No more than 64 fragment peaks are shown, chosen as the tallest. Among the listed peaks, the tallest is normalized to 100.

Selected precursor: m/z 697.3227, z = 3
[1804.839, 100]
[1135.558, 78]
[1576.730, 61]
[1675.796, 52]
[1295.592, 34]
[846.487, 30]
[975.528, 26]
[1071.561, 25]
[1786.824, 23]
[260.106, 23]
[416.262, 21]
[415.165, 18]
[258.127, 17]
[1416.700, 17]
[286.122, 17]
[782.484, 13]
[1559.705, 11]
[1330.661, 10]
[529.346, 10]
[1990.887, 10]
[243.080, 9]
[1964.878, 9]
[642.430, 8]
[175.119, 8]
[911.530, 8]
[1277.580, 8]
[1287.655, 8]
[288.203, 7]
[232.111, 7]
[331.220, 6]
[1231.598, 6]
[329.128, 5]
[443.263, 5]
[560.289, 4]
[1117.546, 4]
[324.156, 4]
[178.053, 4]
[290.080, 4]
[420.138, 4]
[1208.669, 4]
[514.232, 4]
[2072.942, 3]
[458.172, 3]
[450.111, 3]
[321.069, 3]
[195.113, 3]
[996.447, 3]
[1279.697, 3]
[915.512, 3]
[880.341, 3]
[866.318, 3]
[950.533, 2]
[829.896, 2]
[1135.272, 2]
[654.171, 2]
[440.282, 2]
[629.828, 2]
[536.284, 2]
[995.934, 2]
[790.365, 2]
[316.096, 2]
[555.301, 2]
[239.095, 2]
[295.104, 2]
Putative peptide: [+26.0157]-VC[+57.0215]EVC[+57.0215]SAYLGLHDNDRR - moderate
Neutral mass: 2088.946 Da
Annotation:
y15+ 1804.839
y13+ 1576.730
y14+ 1675.796
y15-H2O+ 1786.824
internal-VC[+57.0215] 260.106
b3+ 415.165
a2+ 258.127
y12+ 1416.700
b2+ 286.122
y13-NH3+ 1559.705
y16+ 1964.878
y1+ 175.119
internal-VC[+57.0215]-CO 232.111
y2+ 331.220
y4+ 560.289
internal-C[+57.0215]E 290.080
b4+ 514.232
y14-NH3++ 829.896

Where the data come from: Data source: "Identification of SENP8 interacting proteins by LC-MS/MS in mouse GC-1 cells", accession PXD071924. Species: Mus musculus. Recorded for this sample: strain: GC-1 spermatogonial cell line; material: cell lysate; genotype: Flag-SENP8 overexpression; extract: anti-Flag immunoprecipitation, in-gel digest. Protease used: trypsin. Instrument for these spectra: Orbitrap Fusion Lumos. The software merged each recognised isotope cluster into one peak at charge 1.